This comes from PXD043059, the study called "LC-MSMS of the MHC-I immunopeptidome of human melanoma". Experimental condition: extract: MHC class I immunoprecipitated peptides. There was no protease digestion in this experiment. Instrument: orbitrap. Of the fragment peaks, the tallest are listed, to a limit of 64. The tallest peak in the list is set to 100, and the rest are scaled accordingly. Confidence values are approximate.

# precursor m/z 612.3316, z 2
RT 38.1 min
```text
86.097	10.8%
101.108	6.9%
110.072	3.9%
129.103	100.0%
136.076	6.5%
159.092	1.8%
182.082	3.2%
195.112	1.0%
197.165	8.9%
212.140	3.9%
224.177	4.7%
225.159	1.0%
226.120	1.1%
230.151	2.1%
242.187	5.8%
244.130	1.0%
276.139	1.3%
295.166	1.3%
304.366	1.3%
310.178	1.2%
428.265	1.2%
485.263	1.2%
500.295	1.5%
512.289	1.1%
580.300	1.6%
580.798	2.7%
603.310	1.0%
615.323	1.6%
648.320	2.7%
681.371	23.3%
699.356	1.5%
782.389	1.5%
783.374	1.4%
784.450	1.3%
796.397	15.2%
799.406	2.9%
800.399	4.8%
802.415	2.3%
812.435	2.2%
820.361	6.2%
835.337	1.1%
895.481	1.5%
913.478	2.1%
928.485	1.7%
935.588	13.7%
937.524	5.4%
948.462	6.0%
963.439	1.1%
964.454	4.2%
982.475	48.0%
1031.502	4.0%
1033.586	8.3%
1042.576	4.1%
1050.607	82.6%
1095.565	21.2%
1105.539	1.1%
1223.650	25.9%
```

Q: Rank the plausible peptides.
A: KLWDGRTGKY
P(correct): 0.99

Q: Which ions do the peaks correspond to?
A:
982.48: y(8)
1223.65: prec
681.37: y(6)
1095.57: y(9)
796.40: y(7)
86.10: immonium L/I
101.11: a(1)
136.08: immonium Y
242.19: b(2)
224.18: b(2)-H2O
964.45: y(8)-H2O
1042.58: b(9)
182.08: y(1)
159.09: immonium W
428.27: b(3)
310.18: y(2)
225.16: b(2)-NH3

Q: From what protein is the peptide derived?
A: Notchless protein homolog 1 (NLE1, Q9NVX2), residues 397 to 406.

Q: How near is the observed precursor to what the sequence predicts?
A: The calculated m/z comes out at 612.3302, for an error of +2.3 ppm.

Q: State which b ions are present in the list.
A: b2, b3 and b9.

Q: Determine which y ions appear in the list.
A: y1, y2, y6, y7, y8 and y9.